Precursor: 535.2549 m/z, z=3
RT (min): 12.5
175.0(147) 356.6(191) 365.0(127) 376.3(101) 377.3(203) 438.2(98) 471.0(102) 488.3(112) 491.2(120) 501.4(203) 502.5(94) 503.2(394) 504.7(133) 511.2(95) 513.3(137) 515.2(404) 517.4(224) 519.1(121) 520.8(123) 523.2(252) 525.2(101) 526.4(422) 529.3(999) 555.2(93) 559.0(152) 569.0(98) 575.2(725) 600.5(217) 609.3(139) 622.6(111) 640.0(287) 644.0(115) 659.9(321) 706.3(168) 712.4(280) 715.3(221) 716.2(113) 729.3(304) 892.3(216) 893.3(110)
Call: [TMT6plex]-AC[Carbamidomethyl]NPGYHSTPDR
P(correct): 0.99
Molecular formula: C64[13C]4H103N20[15N]O22S
Error: +1.1 ppm
Matched intensity: 45%
Backbone bonds with an ion: 5 of 11
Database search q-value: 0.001
From protein: Fibrillin-1 (FBN1, P35555)
Species: Homo sapiens
Precursor neutral mass: 1602.743 Da
Specificity: one end was not made by the enzyme
Fragment annotation:
175.0(147) [y1] 356.6(191) [y6 2+] 365.0(127) [unknown] 376.3(101) [unknown] 377.3(203) [unknown] 438.2(98) [unknown] 471.0(102) [unknown] 488.3(112) [y4] 491.2(120) [unknown] 501.4(203) [unknown] 502.5(94) [unknown] 503.2(394) [unknown] 504.7(133) [unknown] 511.2(95) [unknown] 513.3(137) [unknown] 515.2(404) [y9 2+ or b7 2+] 517.4(224) [unknown] 519.1(121) [unknown] 520.8(123) [unknown] 523.2(252) [unknown] 525.2(101) [unknown] 526.4(422) [unknown] 529.3(999) [p-H2O 3+] 555.2(93) [unknown] 559.0(152) [b8 2+] 569.0(98) [unknown] 575.2(725) [y5 or b3] 600.5(217) [unknown] 609.3(139) [b9 2+] 622.6(111) [unknown] 640.0(287) [unknown] 644.0(115) [unknown] 659.9(321) [unknown] 706.3(168) [b11-H2O 2+] 712.4(280) [unknown] 715.3(221) [b11 2+] 716.2(113) [unknown] 729.3(304) [b5] 892.3(216) [b6] 893.3(110) [b6 iso1]

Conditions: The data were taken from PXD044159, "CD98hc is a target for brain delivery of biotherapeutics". The analysed material came from Homo sapiens. Peptides were generated by digestion with trypsin. For these measurements the instrument was Orbitrap Fusion and fragmentation was done by CID. MS2 resolution: low (0.5 m/z tolerance).